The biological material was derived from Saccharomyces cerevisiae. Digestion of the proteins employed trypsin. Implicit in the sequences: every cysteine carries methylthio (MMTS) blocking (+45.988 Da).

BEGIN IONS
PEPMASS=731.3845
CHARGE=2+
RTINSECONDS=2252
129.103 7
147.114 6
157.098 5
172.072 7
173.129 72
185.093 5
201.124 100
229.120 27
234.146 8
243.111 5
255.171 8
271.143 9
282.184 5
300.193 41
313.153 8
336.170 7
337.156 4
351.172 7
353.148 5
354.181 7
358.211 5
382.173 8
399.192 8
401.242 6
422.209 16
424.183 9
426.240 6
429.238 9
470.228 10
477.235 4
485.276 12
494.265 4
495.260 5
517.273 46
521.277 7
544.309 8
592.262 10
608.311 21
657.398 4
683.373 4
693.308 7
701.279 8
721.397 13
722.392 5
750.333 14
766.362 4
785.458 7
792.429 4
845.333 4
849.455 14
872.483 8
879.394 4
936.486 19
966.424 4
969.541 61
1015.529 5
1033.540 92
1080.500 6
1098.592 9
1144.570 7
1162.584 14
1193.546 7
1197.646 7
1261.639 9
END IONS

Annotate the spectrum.
147.11: y1, 351.17: y3, 422.21: y4, 521.28: y5, 608.31: y6, 721.40: y7, 792.43: y8, 849.46: y9, 936.49: y10, 1033.54: y11, 517.27: y11(2+), 1162.58: y12, 201.12: b2, 300.19: b3, 429.24: b4, 129.10: y1-H2O, 358.21: y4-CH4SO, 544.31: y6-CH4SO, 657.40: y7-CH4SO, 785.46: y9-CH4SO, 872.48: y10-CH4SO, 969.54: y11-CH4SO, 1015.53: y11-H2O, 485.28: y11-CH4SO(2+), 1144.57: y12-H2O, 1197.65: y13-CH4SO, 282.18: b3-H2O, 173.13: a2, 401.24: a4, 157.10: int. PS-CO, 185.09: int. PS, 229.12: int. VE, 313.15: int. PSGA, 426.24: int. PSGAL

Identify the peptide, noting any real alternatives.
SIVEPSGALSVAGM[Oxidation]K
Estimated probability: 0.99

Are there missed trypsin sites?
No missed sites.